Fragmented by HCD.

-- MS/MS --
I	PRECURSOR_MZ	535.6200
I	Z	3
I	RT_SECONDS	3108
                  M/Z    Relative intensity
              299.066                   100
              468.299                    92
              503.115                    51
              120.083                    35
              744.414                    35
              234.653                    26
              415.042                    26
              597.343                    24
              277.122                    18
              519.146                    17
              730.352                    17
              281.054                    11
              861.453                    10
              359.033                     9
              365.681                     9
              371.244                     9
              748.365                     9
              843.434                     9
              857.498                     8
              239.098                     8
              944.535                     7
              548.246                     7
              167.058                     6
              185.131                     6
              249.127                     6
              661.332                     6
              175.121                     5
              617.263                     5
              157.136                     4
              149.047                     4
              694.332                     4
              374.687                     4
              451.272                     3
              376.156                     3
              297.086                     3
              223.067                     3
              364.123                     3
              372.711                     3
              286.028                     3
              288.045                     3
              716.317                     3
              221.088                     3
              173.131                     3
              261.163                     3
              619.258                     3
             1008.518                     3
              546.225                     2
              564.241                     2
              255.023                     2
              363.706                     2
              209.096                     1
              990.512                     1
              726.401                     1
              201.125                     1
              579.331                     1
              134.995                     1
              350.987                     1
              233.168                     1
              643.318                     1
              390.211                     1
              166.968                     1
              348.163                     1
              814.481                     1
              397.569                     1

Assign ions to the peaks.
175.12 y(1) +R | 371.24 y(3) +PV | 468.30 y(4) +P | 234.65 y(4)(2+) | 597.34 y(5) +E | 744.41 y(6) +F | 372.71 y(6)(2+) | 857.50 y(7) +I | 944.54 y(8) +S | 185.13 b(2) +LA | 548.25 b(5) +TDM[Oxidation] | 661.33 b(6) +I | 748.37 b(7) +S | 861.45 b(8) +I | 1008.52 b(9) +F | 451.27 y(4)-NH3 | 579.33 y(5)-H2O | 726.40 y(6)-H2O | 363.71 y(6)-H2O(2+) | 643.32 b(6)-H2O | 730.35 b(7)-H2O | 843.43 b(8)-H2O | 990.51 b(9)-H2O | 157.14 a(2) | 173.13 int IS-CO | 201.13 int IS | 233.17 int IF-CO | 249.13 int FE-CO | 261.16 int IF | 277.12 int FE | 348.16 int M[Oxidation]IS | 364.12 int TDM[Oxidation] | 376.16 int DM[Oxidation]I | 390.21 int IFE | 120.08 F immonium

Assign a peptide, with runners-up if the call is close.
* LATDM[Oxidation]ISIFEPPVR (prob. 0.99)

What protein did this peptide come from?
EF-hand domain-containing protein 1 (EFHC1, Q5JVL4), residues 444 to 457.

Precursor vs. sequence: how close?
That is an error of +6.3 ppm, since the calculated m/z is 535.6166.

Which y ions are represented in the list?
y1, y3, y4, y5, y6, y7 and y8.

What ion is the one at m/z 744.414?
Ion y(6) is the peak at m/z 744.414: the last 6 residues (FEPPVR), charge 1+.